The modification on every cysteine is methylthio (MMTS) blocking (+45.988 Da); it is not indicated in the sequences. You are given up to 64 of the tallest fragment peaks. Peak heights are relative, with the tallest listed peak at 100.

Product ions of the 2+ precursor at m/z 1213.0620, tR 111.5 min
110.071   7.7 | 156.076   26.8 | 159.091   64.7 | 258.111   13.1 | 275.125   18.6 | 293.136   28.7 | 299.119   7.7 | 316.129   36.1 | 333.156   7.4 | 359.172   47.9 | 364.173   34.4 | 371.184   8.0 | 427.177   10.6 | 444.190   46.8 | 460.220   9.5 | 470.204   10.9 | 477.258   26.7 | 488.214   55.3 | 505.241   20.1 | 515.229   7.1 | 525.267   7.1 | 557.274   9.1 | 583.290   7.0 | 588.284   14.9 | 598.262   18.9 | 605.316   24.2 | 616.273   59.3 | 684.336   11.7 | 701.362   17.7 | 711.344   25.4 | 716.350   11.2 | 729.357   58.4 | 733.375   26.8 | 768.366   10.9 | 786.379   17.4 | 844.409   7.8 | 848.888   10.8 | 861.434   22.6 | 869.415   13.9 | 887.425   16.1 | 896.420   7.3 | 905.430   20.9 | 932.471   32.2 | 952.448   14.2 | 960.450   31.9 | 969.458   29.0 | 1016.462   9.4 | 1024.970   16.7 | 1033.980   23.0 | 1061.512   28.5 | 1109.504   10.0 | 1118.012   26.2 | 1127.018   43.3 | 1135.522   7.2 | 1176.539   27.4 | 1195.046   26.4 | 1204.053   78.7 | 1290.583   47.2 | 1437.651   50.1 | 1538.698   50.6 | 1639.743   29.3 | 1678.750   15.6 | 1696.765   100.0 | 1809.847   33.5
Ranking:
  TAWEQLGTTFNDEAQQQLAHH, probability 0.99
Chemical formula: C105H153N31O36
Calculated monoisotopic mass: 2424.1095 Da
Bonds covered: 19 of 20
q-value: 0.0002
Peptide ends: one end was not made by the enzyme
Peaks accounted for:
y1: 156.076
y2: 293.136
y3: 364.173
y4: 477.258
y5: 605.316
y6: 733.375
y7: 861.434
y8: 932.471
y9: 1061.512
y10: 1176.539
y11: 1290.583
y12: 1437.651
y13: 1538.698
y14: 1639.743
y15: 1696.765
y15^2: 848.888
y16: 1809.847
y16^2: 905.430
y17^2: 969.458
y18^2: 1033.980
y19^2: 1127.018
b3: 359.172
b4: 488.214
b5: 616.273
b6: 729.357
b7: 786.379
b8: 887.425
y2-H2O: 275.125
y5-NH3: 588.284
y6-NH3: 716.350
y7-NH3: 844.409
y15-H2O: 1678.750
y16-H2O^2: 896.420
y17-H2O^2: 960.450
y18-H2O^2: 1024.970
y19-H2O^2: 1118.012
b4-H2O: 470.204
b5-H2O: 598.262
b6-H2O: 711.344
b7-H2O: 768.366
b8-H2O: 869.415
a4: 460.220
a6: 701.362
parent-H2O^2: 1204.053
int(WE): 316.129
int(WEQ): 444.190
int(AWEQ): 515.229
int(WEQL): 557.274
Imm-H: 110.071
Imm-W: 159.091

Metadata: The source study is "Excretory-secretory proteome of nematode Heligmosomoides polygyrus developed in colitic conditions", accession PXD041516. Organism of origin: Heligmosomoides polygyrus bakeri. Experimental condition: material: excretory-secretory products; time: L4 stage (6 days post infection). Protease for the digest: trypsin. Run on LTQ Orbitrap Elite.